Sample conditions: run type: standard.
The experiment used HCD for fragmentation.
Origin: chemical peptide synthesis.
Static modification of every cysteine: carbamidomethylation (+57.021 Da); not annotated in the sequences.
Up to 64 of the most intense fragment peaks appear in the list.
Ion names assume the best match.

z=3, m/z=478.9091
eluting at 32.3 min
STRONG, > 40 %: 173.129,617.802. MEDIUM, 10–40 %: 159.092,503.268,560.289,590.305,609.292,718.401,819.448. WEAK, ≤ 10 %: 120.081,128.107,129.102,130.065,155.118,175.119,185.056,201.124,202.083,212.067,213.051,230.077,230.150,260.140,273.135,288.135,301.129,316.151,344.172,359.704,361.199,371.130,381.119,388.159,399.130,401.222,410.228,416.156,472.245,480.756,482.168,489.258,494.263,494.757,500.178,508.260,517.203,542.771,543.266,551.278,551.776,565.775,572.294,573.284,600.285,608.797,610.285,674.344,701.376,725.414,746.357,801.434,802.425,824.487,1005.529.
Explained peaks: 173.129 is a2 | 617.802 is y9^2+ | 590.305 is y4 | 819.448 is y6 | 159.092 is immonium W | 718.401 is y5 | 609.292 is y9-NH3^2+ | 503.268 is y7^2+ | 560.289 is y8^2+ | 230.077 is int DN | 201.124 is b2 | 489.258 is y3 | 608.797 is y9-H2O^2+ | 361.199 is y2 | 175.119 is y1 | 1005.529 is y7 | 551.776 is y8-NH3^2+ | 273.135 is int NW-CO | 410.228 is y6^2+ | 416.156 is int DNW | 674.344 is y10^2+ | 359.704 is y5^2+ | 494.757 is y7-NH3^2+ | 230.150 is int TK | 802.425 is y6-NH3 | 517.203 is int DNWT | 401.222 is y6-H2O^2+ | 301.129 is int NW | 288.135 is int WT | 344.172 is y2-NH3 | 572.294 is y4-H2O | 801.434 is y6-H2O | 202.083 is int DN-CO | 494.263 is y7-H2O^2+ | 573.284 is y4-NH3 | 701.376 is y5-NH3 | 316.151 is b3 | 260.140 is int WT-CO
Putative peptide: SIDNWTKTQWR
Posterior probability: 99%
Not ruled out: none found
PTMs: none | Theoretical neutral mass: 1433.7052 Da | Precursor mass error: +0.2 ppm | Measured neutral mass: 1433.705 Da